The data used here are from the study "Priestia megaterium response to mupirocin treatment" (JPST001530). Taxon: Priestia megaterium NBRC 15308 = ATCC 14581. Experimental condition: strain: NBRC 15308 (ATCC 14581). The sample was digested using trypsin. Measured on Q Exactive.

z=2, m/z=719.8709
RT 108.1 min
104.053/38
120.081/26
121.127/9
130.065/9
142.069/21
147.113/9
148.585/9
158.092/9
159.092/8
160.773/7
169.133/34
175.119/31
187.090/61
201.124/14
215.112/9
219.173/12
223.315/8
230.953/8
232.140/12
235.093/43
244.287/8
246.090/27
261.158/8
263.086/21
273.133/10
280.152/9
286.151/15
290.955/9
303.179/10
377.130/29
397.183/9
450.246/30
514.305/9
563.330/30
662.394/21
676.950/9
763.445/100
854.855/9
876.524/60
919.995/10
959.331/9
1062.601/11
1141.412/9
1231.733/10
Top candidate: MMNWLTVLFAGR (0.99)
Modified residues: none; Chemical formula: C66H103N17O15S2; Precursor error: +0.8 ppm; Matched intensity: 65%; Bond coverage: 10 of 11; From protein: Putative membrane protein (BG04_5404, A0A0B6AHR1); Residues: 139-150; Species: Priestia megaterium; Neutral mass: 1437.727 Da; Order not fixed by the main ion series: none
Fragment assignments:
175.12 y1 +R
232.14 y2 +G
303.18 y3 +A
450.25 y4 +F
563.33 y5 +L
662.39 y6 +V
763.45 y7 +T
876.52 y8 +L
1062.60 y9 +W
263.09 b2 +MM
377.13 b3 +N
158.09 y1-NH3
215.11 y2-NH3
286.15 y3-NH3
235.09 a2
201.12 int(TV)
246.09 int(MN)
261.16 int(LF)
104.05 M immonium
120.08 F immonium
159.09 W immonium